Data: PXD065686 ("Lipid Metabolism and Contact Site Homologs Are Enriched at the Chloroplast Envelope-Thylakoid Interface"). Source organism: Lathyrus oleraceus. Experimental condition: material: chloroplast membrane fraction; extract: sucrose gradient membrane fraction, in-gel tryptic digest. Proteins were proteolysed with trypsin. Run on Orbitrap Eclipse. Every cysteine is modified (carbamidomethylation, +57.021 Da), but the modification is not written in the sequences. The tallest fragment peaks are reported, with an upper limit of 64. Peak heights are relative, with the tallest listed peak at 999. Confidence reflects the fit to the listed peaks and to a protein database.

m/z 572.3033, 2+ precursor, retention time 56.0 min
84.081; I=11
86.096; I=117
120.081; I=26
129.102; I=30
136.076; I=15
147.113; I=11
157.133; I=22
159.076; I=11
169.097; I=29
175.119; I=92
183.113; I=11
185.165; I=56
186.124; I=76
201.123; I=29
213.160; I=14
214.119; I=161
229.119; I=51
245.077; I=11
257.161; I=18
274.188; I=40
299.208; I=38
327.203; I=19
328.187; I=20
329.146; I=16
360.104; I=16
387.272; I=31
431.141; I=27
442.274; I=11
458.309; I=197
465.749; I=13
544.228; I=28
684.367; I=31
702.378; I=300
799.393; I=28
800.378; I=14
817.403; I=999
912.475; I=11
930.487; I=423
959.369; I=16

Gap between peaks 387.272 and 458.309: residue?
The gap comes to 71.037. The residue that fits is alanine (A), residue mass 71.037.

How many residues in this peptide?
11 residues long.

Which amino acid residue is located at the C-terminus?
That is arginine (R).

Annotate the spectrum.
175.119 [y1 +R], 274.188 [y2 +V], 387.272 [y3 +L], 458.309 [y4 +A], 702.378 [y6 +ED], 817.403 [y7 +D], 930.487 [y8 +I], 465.749 [y8^2], 214.119 [b3 +GGV], 327.203 [b4 +I], 257.161 [y2-NH3], 684.367 [y6-H2O], 799.393 [y7-H2O], 800.378 [y7-NH3], 912.475 [y8-H2O], 186.124 [a3], 299.208 [a4], 185.165 [int VI-CO], 201.123 [int ID-CO], 213.160 [int VI], 229.119 [int ID], 245.077 [int DE], 328.187 [int VID], 360.104 [int DED], 431.141 [int DEDA], 86.096 [imm. L/I]

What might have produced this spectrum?
  GGVIDEDALVR | 0.99

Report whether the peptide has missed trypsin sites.
No, none.

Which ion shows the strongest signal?
It is y7 at m/z 817.403: the last 7 residues (DEDALVR), charge 1+.

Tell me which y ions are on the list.
y1, y2, y3, y4, y6, y7 and y8.

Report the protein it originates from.
D-3-phosphoglycerate dehydrogenase (KIW84_065891, A0A9D4WGM7, Pisum sativum), residues 281 to 291.